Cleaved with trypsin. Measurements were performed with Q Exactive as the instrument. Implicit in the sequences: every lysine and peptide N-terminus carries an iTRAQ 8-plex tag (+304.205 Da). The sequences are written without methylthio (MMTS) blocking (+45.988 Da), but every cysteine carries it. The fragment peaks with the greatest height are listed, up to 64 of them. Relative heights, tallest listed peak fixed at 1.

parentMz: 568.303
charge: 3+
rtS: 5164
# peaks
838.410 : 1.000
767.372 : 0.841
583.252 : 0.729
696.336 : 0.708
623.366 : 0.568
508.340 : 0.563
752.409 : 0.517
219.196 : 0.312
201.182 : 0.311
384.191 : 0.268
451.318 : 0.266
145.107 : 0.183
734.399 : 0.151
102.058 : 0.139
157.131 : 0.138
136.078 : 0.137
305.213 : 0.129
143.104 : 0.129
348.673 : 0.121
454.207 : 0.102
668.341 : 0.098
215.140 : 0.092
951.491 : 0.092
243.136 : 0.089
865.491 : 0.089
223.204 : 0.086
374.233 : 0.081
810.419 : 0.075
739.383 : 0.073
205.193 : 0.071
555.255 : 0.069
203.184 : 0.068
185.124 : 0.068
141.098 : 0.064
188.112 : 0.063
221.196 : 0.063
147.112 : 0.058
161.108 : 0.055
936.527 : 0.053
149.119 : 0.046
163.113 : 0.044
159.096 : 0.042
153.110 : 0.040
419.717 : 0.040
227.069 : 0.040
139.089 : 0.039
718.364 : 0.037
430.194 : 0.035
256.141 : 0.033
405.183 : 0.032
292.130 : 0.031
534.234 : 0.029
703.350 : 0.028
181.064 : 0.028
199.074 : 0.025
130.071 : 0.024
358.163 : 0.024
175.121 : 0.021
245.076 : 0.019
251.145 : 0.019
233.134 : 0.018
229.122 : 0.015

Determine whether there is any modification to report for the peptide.
None to report.

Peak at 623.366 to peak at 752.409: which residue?
gap=129.043; residue=glutamate (E); residue mass=129.043

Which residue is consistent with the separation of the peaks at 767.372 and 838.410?
The spacing comes out at 71.038. That corresponds to alanine (A), residue mass 71.037.

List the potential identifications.
CEIAAIEDGK (near certain, 99%)

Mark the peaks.
int. EI-CO = 215.14; int. EI = 243.14; int. ED = 245.08; whole tag = 305.21; int. IED = 358.16; y1 = 451.32; b1 = 454.21; y2 = 508.34; a2 = 555.26; b2 = 583.25; y3 = 623.37; a3 = 668.34; b3 = 696.34; y4-H2O = 734.40; y4 = 752.41; b4 = 767.37; a5 = 810.42; b5 = 838.41; y5 = 865.49; y6 = 936.53; b6 = 951.49

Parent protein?
Putative villin headpiece, villin/Gelsolin, ADF-H/Gelsolin-like domain-containing protein (Lalb_Chr18g0052501, A0A6A4NUB9, Lupinus albus), residues 208 to 217; the same sequence is also encoded elsewhere (other genes: 1).